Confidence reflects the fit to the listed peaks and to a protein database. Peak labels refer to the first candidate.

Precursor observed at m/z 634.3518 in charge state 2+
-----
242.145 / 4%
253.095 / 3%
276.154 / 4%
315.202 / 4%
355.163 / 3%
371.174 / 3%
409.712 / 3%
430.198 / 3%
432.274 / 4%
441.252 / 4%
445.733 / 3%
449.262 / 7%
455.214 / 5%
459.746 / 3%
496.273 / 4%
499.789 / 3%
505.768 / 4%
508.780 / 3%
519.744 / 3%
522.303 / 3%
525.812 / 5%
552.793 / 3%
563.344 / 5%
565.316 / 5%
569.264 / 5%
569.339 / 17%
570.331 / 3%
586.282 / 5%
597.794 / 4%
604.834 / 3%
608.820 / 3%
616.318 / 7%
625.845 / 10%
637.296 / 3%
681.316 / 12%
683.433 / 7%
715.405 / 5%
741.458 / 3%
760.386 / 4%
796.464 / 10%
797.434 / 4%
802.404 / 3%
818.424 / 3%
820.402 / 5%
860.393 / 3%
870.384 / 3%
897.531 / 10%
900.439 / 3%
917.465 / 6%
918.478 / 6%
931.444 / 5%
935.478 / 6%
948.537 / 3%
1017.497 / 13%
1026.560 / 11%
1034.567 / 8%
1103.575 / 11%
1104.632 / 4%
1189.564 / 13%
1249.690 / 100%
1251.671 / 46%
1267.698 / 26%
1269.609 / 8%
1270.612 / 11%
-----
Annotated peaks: 432.27 y4+; 569.34 y5+; 796.46 y7+; 897.53 y8+; 449.26 y8++; 1026.56 y9+; 570.33 y10++; 586.28 b5+; 935.48 b8+; 1034.57 b9+; 315.20 y3-H2O+; 455.21 b4-NH3+; 569.26 b5-NH3+; 818.42 b7-H2O+; 409.71 b7-H2O++; 918.48 b8-NH3+; 459.75 b8-NH3++; 508.78 b9-H2O++; 1103.58 b10-H2O+; 552.79 b10-NH3++; 625.85 precursor-NH3++; 1267.70 precursor+
First choice: QLETNIHVVSK
Assignment confidence: 0.99
Formula: C55H94N16O18
Calculated mass: 1266.6932 Da
Mass error: -3.3 ppm
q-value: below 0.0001
Source protein: Transglycosylase (SAMN05444388_10821, A0A1M5R6H7)
Species: Flavobacterium johnsoniae

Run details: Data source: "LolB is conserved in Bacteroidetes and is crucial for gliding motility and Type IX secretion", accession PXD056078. This sample is of Flavobacterium johnsoniae origin. Protease: trypsin. The instrument used was timsTOF Pro.